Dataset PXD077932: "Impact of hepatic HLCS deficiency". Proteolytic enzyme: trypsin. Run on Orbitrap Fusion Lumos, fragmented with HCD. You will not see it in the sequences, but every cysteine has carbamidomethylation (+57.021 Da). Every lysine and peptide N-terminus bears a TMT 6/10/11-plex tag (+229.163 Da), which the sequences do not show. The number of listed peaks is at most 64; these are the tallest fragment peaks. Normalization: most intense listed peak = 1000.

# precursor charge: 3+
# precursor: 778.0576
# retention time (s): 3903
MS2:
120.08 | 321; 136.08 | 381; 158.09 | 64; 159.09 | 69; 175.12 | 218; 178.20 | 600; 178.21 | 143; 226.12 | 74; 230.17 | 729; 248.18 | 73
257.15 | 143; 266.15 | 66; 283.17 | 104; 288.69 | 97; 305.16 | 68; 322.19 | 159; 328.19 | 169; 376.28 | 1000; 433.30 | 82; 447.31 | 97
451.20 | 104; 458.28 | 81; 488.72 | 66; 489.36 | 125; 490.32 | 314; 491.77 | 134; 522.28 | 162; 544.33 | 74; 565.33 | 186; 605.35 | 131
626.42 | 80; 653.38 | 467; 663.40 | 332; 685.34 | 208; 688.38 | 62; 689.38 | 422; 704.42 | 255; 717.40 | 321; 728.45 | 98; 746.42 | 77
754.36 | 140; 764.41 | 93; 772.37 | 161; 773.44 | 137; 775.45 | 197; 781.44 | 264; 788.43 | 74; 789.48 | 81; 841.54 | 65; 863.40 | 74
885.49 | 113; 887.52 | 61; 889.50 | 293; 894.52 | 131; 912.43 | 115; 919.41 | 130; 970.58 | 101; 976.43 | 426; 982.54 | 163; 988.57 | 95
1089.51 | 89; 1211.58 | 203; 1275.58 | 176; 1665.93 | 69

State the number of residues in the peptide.
Peptide length = 15 residues.

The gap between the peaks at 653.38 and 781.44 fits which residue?
Difference 128.06, in line with glutamine (Q) (residue mass 128.06).

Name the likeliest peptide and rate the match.
YEYSM[Oxidation]GLADYLQYNK
Confidence in the match: 0.99

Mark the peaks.
136.08 is immonium Y | 230.17 is tag ion | 376.28 is y1 | 490.32 is y2 | 522.28 is b2 | 653.38 is y3 | 685.34 is b3 | 754.36 is b4-H2O | 764.41 is y4-NH3 | 772.37 is b4 | 781.44 is y4 | 894.52 is y5 | 912.43 is b6-CH4SO | 919.41 is b5 | 976.43 is b6 | 1089.51 is b7 | 1211.58 is b9-CH4SO | 1275.58 is b9

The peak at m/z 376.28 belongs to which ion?
It is y1 at m/z 376.28: the last residue (K), charge 1+.

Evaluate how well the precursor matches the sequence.
The error is +0.5 ppm relative to the theoretical m/z of 778.0572.